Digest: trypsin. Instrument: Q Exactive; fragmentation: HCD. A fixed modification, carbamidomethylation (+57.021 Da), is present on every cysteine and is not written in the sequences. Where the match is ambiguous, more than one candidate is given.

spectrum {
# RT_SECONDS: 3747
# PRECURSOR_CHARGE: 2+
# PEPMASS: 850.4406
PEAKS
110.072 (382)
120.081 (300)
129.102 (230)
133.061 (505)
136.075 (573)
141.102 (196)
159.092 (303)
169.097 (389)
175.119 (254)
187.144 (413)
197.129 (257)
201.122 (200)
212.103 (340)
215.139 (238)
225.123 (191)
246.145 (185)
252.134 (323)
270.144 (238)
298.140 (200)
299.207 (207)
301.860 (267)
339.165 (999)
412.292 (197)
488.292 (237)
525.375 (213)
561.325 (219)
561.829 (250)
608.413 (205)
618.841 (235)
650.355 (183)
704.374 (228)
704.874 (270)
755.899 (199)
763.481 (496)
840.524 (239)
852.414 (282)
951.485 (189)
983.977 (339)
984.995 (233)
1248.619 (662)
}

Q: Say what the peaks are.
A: 136.075 [imm Y], 175.119 [y1], 197.129 [a2], 225.123 [b2], 298.140 [int(PAE)], 339.165 [b3], 650.355 [y5], 852.414 [y7], 951.485 [y8], 1248.619 [y11]

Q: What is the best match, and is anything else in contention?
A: [Gln->pyro-Glu]-QINLPAEVSDAIYQR
ID confidence: confident

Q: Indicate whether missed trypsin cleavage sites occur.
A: There are none.